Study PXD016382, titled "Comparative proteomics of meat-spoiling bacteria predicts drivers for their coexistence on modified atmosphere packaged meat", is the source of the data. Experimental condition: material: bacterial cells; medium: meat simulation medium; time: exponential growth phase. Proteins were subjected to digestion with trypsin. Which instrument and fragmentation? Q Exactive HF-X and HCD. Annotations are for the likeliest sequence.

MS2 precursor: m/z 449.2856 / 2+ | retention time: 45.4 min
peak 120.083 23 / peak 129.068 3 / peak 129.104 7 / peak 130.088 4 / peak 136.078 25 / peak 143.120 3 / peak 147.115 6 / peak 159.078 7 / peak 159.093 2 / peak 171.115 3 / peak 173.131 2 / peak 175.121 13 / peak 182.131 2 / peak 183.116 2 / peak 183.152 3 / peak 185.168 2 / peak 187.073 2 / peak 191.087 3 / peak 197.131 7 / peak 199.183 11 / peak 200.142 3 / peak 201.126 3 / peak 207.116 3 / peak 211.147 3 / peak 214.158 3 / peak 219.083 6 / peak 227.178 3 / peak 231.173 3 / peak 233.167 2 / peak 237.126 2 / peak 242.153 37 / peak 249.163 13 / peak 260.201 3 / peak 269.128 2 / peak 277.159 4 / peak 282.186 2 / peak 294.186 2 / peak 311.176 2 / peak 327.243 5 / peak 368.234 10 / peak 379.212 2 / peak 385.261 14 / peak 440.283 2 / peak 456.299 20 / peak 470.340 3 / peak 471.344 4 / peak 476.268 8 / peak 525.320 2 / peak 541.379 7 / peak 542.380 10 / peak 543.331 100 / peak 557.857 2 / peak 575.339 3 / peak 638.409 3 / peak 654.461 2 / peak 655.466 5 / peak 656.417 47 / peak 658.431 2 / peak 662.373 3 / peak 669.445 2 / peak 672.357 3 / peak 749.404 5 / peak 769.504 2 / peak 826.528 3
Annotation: 543.331 -> y5 | 656.417 -> y6 | 242.153 -> b3 | 456.299 -> y4 | 385.261 -> y3 | 175.121 -> y1 | 199.183 -> int(LL-CO) | 368.234 -> y3-NH3 | 159.078 -> int(SA) | 201.126 -> int(LS) | 129.068 -> b2 | 143.120 -> int(GL-CO) | 227.178 -> int(LL) | 638.409 -> y6-H2O | 214.158 -> a3 | 183.152 -> int(PL-CO) | 171.115 -> int(GL) | 211.147 -> int(PL) | 826.528 -> y8 | 769.504 -> y7 | 173.131 -> int(LS-CO) | 282.186 -> int(APL) | 183.116 -> int(LS-H2O) | 440.283 -> precursor-H2O 2+ | 525.320 -> y5-H2O
Likeliest peptide: AGLLSAPLR - secure, 99%
Modifications: none
Formula: C40H72N12O11
Cleavages seen: 7 of 8
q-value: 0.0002
Observed mass: 896.557 Da